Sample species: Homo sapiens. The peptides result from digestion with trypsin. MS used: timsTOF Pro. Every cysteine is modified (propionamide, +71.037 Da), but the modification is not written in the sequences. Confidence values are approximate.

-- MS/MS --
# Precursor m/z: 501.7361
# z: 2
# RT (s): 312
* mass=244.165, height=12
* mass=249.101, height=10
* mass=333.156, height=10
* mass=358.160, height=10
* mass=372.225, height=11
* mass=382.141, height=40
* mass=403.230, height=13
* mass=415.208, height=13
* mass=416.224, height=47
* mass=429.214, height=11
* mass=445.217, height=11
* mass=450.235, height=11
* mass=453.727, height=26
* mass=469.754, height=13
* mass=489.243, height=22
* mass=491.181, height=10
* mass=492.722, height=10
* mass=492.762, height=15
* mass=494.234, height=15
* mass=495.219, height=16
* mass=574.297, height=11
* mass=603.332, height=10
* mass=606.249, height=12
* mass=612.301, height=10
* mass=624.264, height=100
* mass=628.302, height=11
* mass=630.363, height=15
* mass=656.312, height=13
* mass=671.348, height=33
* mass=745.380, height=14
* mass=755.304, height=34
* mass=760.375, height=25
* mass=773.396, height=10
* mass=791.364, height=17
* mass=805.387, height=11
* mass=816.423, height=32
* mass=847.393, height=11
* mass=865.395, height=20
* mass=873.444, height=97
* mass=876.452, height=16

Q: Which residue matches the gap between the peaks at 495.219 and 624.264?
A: The distance between the peaks is 129.045, which fits the residue mass of glutamate (E), 129.043.

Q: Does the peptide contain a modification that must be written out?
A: Modifications to report: none.

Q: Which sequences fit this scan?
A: HEDIEMTK [very strong, 98%]

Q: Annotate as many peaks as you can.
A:
865.395,y7
382.141,b3
495.219,b4
624.264,b5
755.304,b6
847.393,y7-H2O
249.101,b2-H2O
606.249,b5-H2O
492.722,precursor-H2O 2+
358.160,internal EDI

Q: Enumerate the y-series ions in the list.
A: y7.

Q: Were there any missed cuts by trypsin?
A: No.

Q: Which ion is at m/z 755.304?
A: The annotation at m/z 755.304 is b6, which stands for the first 6 residues (HEDIEM), charge 1+.